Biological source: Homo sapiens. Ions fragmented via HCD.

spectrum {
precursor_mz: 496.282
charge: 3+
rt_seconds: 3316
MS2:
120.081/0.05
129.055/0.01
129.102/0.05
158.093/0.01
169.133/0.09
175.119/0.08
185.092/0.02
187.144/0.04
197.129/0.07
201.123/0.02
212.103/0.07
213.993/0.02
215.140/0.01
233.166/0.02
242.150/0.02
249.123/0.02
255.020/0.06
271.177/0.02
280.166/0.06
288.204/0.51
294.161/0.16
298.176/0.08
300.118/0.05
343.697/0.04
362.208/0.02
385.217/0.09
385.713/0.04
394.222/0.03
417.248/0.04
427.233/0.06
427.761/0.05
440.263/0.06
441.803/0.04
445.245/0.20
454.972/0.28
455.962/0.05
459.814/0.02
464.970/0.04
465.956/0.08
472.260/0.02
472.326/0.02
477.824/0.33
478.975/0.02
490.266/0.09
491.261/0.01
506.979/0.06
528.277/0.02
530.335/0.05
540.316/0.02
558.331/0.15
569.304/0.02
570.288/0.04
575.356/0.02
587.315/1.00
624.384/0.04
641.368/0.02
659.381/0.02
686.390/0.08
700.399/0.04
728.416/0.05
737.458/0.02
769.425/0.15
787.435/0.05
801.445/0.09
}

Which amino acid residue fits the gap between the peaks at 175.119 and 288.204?
Between the peaks lies a gap of 113.085, matching leucine or isoleucine (L/I), for which the residue mass is 113.084.

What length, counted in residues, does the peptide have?
Length: 13 residues.

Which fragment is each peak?
175.119,y1
288.204,y2
490.266,y4
587.315,y5
294.161,y5²⁺
700.399,y6
801.445,y7
197.129,b2
298.176,b3
445.245,b4
558.331,b5
686.390,b6
787.435,b7
158.093,y1-NH3
271.177,y2-NH3
385.217,y3-H2O
569.304,y5-H2O
570.288,y5-NH3
280.166,b3-H2O
427.233,b4-H2O
540.316,b5-H2O
769.425,b7-H2O
169.133,a2
417.248,a4
530.335,a5
185.092,int PS
187.144,int TL-CO
201.123,int VT
215.140,int TL
242.150,int IQ
249.123,int TF
300.118,int PSD
362.208,int TFI
120.081,Imm-F

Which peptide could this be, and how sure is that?
PVTFIQTLPSDLR (confident)

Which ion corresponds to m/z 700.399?
m/z 700.399 is y6: the last 6 residues (LPSDLR), charge 1+.

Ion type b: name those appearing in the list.
b2, b3, b4, b5, b6 and b7.

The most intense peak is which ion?
m/z 587.315, ion y5, the last 5 residues (PSDLR), charge 1+.

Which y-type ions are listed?
y1, y2, y4, y5, y6 and y7.